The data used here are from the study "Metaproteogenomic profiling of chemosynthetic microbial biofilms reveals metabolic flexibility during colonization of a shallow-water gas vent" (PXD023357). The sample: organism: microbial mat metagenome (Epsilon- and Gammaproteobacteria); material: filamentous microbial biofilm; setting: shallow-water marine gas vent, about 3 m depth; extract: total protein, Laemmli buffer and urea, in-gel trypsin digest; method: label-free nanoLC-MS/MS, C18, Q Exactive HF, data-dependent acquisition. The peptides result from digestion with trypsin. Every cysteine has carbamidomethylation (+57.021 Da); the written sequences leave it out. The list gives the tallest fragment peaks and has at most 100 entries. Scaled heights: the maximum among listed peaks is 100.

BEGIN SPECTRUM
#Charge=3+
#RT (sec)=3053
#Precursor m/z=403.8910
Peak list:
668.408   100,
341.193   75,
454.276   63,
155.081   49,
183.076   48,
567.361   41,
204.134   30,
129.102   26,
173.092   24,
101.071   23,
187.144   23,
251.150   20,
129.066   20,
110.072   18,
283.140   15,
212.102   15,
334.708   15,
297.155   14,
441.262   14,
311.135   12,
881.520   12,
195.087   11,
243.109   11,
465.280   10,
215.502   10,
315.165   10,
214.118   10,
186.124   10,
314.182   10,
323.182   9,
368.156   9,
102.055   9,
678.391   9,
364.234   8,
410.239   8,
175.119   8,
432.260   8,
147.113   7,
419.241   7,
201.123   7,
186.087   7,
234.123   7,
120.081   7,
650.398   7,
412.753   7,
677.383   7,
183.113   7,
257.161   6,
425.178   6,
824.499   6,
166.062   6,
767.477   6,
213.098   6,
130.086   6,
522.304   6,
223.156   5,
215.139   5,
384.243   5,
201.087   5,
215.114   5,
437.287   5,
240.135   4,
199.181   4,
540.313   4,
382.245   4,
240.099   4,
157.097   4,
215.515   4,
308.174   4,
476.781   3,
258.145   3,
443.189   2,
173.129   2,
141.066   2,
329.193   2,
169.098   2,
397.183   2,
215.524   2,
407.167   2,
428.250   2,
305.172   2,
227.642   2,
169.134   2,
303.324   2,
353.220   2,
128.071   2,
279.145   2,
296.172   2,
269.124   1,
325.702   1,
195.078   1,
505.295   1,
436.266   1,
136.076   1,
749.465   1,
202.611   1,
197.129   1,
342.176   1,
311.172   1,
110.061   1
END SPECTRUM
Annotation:
- 101.071: int. AG-CO
- 102.055: a1
- 110.072: imm. H
- 129.066: int. AG
- 129.102: y1-H2O
- 130.086: y1-NH3
- 147.113: y1
- 157.097: int. GV
- 173.092: a2
- 173.129: int. VT-CO
- 183.076: b2-H2O
- 183.113: int. VT-H2O
- 186.087: int. GAG
- 186.124: y2-H2O
- 187.144: int. TI-CO
- 195.087: int. HG
- 197.129: int. TI-H2O
- 201.087: b2
- 201.123: int. VT
- 204.134: y2
- 214.118: int. GGV
- 215.139: int. TI
- 223.156: int. LH-CO
- 227.642: y4 2+
- 240.099: b3-H2O
- 240.135: int. GVT-H2O
- 243.109: int. GAGG
- 251.150: int. LH
- 258.145: int. GVT
- 308.174: int. LHG
- 311.135: b4-H2O
- 315.165: int. GGVT
- 323.182: y3-H2O
- 325.702: y6-H2O 2+
- 334.708: y6 2+
- 341.193: y3
- 364.234: int. ILH
- 368.156: b5-H2O
- 384.243: y7 2+
- 412.753: y8 2+
- 425.178: b6-H2O
- 432.260: y9-H2O 2+
- 436.266: y4-H2O
- 441.262: y9 2+
- 443.189: b6
- 454.276: y4
- 465.280: int. TILH
- 476.781: y10 2+
- 505.295: y11 2+
- 567.361: y5
- 650.398: y6-H2O
- 668.408: y6
- 749.465: y7-H2O
- 767.477: y7
- 824.499: y8
- 881.520: y9
Call: EAGAGGVTILHGK (prob. 50%); else EAGAGGVTIIHGK (prob. 50%)